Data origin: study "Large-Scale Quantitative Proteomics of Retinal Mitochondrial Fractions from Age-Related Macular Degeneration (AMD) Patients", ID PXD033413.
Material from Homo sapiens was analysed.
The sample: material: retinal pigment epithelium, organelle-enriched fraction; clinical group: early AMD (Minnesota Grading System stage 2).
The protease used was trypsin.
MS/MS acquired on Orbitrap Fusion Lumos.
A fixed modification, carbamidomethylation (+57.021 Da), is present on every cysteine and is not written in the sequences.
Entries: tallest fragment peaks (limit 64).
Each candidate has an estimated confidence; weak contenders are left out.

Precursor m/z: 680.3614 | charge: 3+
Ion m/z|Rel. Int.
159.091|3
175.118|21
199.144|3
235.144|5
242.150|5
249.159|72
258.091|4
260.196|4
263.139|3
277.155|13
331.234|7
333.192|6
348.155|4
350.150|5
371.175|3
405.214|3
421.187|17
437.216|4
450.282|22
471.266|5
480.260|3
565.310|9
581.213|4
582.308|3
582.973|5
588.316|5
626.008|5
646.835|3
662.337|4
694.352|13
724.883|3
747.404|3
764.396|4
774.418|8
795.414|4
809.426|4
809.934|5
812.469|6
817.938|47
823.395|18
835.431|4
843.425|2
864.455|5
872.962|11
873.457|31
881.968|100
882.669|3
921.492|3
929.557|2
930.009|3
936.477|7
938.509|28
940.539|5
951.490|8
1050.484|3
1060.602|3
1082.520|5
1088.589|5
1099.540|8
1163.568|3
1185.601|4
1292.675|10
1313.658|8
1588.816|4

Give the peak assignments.
175.118: y1; 242.150: internal LQ; 249.159: a2; 277.155: b2; 405.214: b3; 450.282: y3; 471.266: internal QSVR; 565.310: y4; 588.316: y14+++; 626.008: y15+++; 646.835: y10++; 694.352: y5; 724.883: y11++; 774.418: y12++; 809.426: y13-NH3++; 809.934: y13-NH3++ 13C; 817.938: y13++; 823.395: y6; 872.962: y14-H2O++; 873.457: y14-NH3++; 881.968: y14++; 938.509: y15++; 951.490: y7; 1060.602: a9; 1082.520: y8; 1088.589: b9; 1292.675: y10

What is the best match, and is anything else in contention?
{"YLQSVRPLMKEEDFKR": 0.99}